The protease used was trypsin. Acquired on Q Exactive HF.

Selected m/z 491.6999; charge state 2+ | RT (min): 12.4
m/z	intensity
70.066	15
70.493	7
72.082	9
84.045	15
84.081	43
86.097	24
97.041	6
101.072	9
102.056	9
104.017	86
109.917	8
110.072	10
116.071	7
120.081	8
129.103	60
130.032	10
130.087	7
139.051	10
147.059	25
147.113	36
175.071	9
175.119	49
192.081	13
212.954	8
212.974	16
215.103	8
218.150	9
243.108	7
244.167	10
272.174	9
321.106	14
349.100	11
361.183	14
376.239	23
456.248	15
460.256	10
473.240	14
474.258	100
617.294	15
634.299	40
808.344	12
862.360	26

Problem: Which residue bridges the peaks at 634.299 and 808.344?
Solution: They sit 174.045 apart, and that matches cysteine (C) with propionamide (residue mass 174.046).

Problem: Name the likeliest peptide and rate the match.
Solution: C[Propionamide]C[Propionamide]C[Propionamide]VADR
Match confidence: high

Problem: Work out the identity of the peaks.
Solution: 175.119 is y1+; 634.299 is y5+; 147.059 is a1+; 321.106 is a2+; 361.183 is y3+; 808.344 is y6+; 349.100 is b2+; 460.256 is y4+; 72.082 is imm V

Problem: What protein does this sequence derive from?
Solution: Succinate dehydrogenase [ubiquinone] flavoprotein subunit, mitochondrial (SDHA, P31039), residues 190 to 196.

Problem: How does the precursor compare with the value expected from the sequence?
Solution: A theoretical m/z of 491.6988 puts the error at +2.2 ppm.

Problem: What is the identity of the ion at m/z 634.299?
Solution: Peak at m/z 634.299, assigned y5+: the last 5 residues (CVADR), charge 1+.